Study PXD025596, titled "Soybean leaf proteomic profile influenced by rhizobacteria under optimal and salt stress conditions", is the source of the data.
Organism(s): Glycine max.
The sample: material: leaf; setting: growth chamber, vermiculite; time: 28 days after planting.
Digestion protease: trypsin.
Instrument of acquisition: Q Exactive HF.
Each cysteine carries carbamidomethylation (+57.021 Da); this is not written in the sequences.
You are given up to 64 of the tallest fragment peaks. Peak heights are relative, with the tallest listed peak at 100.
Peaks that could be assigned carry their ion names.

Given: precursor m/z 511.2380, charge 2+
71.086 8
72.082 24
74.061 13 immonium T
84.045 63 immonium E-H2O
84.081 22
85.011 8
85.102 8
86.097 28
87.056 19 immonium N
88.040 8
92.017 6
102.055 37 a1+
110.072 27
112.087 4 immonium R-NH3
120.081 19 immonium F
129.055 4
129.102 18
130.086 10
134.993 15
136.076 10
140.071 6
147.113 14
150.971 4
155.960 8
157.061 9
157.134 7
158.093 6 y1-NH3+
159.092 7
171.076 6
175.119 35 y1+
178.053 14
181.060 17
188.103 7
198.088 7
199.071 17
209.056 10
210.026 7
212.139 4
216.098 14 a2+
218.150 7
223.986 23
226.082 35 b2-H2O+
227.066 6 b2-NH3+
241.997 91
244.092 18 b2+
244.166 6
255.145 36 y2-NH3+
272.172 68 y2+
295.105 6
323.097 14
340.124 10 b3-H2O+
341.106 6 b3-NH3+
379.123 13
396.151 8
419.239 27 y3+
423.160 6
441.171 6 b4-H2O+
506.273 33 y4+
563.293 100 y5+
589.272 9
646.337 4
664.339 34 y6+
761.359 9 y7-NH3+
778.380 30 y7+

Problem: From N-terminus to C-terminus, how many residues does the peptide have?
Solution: Number of residues: 9.

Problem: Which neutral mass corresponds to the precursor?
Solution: 1020.461 Da [(m/z − 1.00728) × 2].

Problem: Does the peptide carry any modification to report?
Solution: No.

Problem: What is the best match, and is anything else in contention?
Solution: {"ENNTGSFPR": "99%"}